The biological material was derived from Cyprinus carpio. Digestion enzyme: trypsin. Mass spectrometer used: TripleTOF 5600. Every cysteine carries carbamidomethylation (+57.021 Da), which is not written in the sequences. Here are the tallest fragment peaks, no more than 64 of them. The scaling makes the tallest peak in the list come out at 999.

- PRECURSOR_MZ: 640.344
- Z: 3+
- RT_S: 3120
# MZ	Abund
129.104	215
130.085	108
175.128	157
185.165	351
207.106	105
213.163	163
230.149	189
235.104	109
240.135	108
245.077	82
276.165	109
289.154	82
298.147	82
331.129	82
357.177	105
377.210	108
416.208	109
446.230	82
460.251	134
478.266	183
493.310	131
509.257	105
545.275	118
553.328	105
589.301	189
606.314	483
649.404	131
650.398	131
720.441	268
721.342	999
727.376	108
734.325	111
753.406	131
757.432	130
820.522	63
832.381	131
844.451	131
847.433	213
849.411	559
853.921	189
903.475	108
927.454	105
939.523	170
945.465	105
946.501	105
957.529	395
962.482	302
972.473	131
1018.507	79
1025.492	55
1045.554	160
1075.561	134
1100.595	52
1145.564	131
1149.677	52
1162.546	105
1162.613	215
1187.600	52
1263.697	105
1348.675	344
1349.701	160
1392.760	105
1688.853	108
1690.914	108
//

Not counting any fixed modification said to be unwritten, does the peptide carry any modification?
No modification to report.

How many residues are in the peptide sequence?
16 residues.

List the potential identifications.
* VLETKWSLLQDQTTTR	99%

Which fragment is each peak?
276.165 y2; 377.210 y3; 478.266 y4; 606.314 y5; 721.342 y6; 849.411 y7; 962.482 y8; 1075.561 y9; 1162.613 y10; 1348.675 y11; 853.921 y14²⁺; 213.163 b2; 757.432 b6; 844.451 b7; 957.529 b8; 460.251 y4-H2O; 589.301 y5-NH3; 832.381 y7-NH3; 416.208 y7-H2O²⁺; 945.465 y8-NH3; 1145.564 y10-NH3; 1688.853 y14-H2O; 553.328 b5-H2O; 939.523 b8-H2O; 185.165 a2; 230.149 internal TK